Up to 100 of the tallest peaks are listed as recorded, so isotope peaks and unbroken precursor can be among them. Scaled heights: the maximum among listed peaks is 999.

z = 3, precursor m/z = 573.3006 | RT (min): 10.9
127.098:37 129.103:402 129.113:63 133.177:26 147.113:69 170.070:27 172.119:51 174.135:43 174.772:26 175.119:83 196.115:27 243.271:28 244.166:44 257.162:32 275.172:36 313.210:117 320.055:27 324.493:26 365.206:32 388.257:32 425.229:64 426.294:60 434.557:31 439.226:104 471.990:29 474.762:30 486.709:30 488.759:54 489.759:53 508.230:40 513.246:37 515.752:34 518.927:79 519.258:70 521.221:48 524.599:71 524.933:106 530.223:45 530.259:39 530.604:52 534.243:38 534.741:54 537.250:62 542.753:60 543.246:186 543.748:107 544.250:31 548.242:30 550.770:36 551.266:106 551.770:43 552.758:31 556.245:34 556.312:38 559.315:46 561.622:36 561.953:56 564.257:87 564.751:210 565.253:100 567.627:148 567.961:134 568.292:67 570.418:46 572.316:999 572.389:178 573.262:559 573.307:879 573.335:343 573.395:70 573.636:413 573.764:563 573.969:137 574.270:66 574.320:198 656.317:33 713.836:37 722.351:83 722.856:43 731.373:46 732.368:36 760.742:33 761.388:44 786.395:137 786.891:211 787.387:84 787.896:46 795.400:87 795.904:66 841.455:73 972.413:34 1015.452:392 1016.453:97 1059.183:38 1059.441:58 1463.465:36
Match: KQQFHAHVESHNKK
Match probability: 90%
Modified residues: none | Mass error: -0.5 ppm | Bond coverage: 6 of 13 | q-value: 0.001 | Residues the ladder does not order: Q3-H7, E9-N12
Ion assignments: 147.113: y1 | 841.455: y7 | 731.373: y12 2+ | 795.400: y13 2+ | 530.604: y13 3+ | 257.162: b2 | 439.226: b7 2+ | 488.759: b8 2+ | 722.351: b12 2+ | 786.395: b13 2+ | 129.103: y1-H2O | 786.891: y13-NH3 2+ | 656.317: b11-H2O 2+ | 713.836: b12-NH3 2+ | 567.627: precursor-NH3 3+ | 567.961: precursor-NH3 3+ iso1 | 568.292: precursor-NH3 3+ iso2 | 722.856: b12 2+ iso1 | 787.387: y13-NH3 2+ iso1 | 787.896: y13-NH3 2+ iso2 | 795.904: y13 2+ iso1

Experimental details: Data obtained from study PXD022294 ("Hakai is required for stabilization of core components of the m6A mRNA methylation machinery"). The analysed material came from Drosophila melanogaster. The sample: strain: S2R+; material: cells; genotype: control knockdown (lacZ dsRNA). Digestion protease: trypsin. The mass spectrometer used was Q Exactive Plus, with HCD as the fragmentation method.